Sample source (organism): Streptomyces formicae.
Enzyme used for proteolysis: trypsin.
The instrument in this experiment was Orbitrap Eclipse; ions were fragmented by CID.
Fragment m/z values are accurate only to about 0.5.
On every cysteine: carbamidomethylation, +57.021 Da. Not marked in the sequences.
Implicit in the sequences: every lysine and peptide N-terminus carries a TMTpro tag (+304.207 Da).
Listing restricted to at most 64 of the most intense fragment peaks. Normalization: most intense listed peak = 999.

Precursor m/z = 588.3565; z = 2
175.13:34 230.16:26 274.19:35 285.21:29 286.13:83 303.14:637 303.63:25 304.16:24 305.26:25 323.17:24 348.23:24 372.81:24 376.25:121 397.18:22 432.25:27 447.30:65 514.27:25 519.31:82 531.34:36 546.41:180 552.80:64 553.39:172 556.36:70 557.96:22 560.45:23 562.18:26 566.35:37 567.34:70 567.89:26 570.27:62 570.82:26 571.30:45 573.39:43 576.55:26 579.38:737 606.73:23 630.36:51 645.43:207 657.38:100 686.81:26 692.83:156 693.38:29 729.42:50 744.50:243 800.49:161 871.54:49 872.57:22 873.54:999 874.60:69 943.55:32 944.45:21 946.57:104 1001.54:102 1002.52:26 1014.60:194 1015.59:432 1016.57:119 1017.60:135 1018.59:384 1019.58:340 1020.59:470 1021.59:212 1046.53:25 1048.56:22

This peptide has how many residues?
8 residues.

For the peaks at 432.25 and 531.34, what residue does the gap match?
A gap of 99.09 fits valine (V), residue mass 99.07.

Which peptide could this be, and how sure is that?
AAVVVEQR (prob. 0.99)

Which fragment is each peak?
175.13 = y1, 285.21 = y2-H2O, 286.13 = y2-NH3, 303.14 = y2, 348.23 = a1, 376.25 = b1, 432.25 = y3, 447.30 = b2, 514.27 = y4-NH3, 531.34 = y4, 546.41 = b3, 579.38 = prec-H2O++, 630.36 = y5, 645.43 = b4, 729.42 = y6, 744.50 = b5, 800.49 = y7, 873.54 = b6, 874.60 = b6 iso1, 1001.54 = b7, 1002.52 = b7 iso1